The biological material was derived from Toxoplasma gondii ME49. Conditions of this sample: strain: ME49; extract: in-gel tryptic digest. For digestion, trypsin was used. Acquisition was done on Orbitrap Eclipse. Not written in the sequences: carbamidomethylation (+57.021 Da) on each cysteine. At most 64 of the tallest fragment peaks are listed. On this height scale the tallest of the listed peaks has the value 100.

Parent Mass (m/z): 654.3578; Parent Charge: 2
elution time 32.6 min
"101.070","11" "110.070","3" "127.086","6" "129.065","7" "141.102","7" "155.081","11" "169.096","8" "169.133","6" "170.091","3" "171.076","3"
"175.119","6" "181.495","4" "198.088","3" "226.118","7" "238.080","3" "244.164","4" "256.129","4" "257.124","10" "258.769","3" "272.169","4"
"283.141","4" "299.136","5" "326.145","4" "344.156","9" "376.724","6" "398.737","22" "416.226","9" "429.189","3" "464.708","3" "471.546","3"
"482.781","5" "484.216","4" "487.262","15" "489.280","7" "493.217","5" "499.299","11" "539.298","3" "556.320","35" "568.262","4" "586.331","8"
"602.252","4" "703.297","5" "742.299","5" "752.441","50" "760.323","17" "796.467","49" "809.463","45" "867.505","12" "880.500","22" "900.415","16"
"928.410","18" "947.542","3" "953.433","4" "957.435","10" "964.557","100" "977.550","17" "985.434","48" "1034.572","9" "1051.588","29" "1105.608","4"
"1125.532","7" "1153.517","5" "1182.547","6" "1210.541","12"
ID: AGQSPAPLVAGSPR (prob. 99%)
Molecular formula: C56H94N18O18
Precursor error: +1.3 ppm
Explained intensity: 41%
Bonds covered: 10 of 13
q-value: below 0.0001
Protein's organism: Toxoplasma gondii
Measured neutral mass: 1306.701 Da
Order not shown by the fragments: A1-G2, P7-L8, G11-S12
Annotated peaks: y10 964.557 | y8 796.467 | y11 1051.588 | y8++ 398.737 | y5 487.262 | y9 867.505 | a2 101.070 | b3 257.124 | y4 416.226 | b4 344.156 | y6 586.331 | int PA 169.096 | int PA-CO 141.102 | b2 129.065 | y1 175.119 | y10++ 482.781 | int SPA 256.129 | b4-H2O 326.145 | y2 272.169